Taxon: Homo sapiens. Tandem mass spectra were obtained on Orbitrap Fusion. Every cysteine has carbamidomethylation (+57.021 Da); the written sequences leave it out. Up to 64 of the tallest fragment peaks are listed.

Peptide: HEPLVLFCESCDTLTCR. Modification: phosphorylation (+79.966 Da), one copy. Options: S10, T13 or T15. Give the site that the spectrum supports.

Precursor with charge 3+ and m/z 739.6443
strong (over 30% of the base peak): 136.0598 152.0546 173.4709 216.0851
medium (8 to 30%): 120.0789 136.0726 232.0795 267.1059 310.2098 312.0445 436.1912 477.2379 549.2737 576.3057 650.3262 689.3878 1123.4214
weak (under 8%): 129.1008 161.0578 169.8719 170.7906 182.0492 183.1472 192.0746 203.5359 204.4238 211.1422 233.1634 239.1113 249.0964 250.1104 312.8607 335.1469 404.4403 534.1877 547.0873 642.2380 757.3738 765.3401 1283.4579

Site assignment: S10 (HEPLVLFCES(ph)CDTLTCR). Modification at S10 explains y(5) at 650.3262 and y(6) at 765.3401; modification at T13 does not. Looking at y(3) at 436.1912, y(4) at 549.2737 and y(5) at 650.3262, the match is with S10, not with T15.

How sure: 99%
Fragment assignments: 120.08: imm. F, 689.39: b(6), 267.11: b(2), 436.19: y(3), 576.31: b(5), 1123.42: y(9)-H3PO4, 549.27: y(4), 650.33: y(5), 310.21: internal PLV, 477.24: b(4), 765.34: y(6), 239.11: a(2), 249.10: b(2)-H2O, 335.15: y(2), 1283.46: y(10)-H3PO4, 642.24: y(10)-H3PO4++